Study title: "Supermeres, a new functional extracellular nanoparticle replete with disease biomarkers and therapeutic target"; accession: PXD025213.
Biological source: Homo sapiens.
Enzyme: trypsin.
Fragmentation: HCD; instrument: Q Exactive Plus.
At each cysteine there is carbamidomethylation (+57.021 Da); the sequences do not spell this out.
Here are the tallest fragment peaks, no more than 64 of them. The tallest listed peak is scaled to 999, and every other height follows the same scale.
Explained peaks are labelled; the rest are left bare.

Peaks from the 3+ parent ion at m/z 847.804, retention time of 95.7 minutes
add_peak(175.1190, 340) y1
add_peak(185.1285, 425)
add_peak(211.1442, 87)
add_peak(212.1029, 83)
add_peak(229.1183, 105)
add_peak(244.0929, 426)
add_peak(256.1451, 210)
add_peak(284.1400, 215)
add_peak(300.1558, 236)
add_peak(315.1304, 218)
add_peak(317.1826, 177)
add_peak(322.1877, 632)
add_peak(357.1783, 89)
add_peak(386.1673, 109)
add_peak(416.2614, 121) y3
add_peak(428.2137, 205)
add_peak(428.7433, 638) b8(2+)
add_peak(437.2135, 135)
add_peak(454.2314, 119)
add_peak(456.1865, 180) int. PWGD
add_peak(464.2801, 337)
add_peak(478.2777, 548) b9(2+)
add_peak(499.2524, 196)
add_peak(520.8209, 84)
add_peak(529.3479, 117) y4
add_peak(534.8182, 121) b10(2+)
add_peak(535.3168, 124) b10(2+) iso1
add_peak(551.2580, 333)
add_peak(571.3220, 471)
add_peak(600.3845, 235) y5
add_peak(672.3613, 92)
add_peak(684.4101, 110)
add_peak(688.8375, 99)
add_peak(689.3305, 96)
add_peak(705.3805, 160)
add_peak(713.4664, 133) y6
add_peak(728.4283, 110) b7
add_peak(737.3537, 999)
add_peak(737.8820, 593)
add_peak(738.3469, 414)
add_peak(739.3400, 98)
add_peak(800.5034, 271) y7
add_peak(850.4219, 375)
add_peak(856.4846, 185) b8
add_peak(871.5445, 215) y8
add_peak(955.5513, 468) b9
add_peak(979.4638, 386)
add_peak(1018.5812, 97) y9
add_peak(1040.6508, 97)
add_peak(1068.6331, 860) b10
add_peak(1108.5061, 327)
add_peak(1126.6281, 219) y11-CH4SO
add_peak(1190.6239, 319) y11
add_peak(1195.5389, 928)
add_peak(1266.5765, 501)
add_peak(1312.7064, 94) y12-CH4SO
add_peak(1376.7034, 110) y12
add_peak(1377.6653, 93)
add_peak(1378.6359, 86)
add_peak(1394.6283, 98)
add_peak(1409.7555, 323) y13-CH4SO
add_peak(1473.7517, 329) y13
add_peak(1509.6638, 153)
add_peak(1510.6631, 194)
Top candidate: IGLIHGHQVIPWGDM[Oxidation]ASLALLQR 0.99
Modifications: oxidation on M15 | Monoisotopic mass: 2540.3686 Da | Explained intensity: 36% | Protein: Vacuolar protein sorting-associated protein 29 (VPS29, Q9UBQ0) | Taxon: Homo sapiens | Precursor neutral mass: 2540.390 Da
Probably co-isolated: ALDQASEEIWNDFR [z=2] - 185.1285 b2, 300.1558 b3, 322.1877 y2, 428.2137 b4, 437.2135 y3, 499.2524 b5, 551.2580 y4, 850.4219 y6, 979.4638 y7, 1108.5061 y8, 1195.5389 y9, 1266.5765 y10, 1394.6283 y11, 1509.6638 y12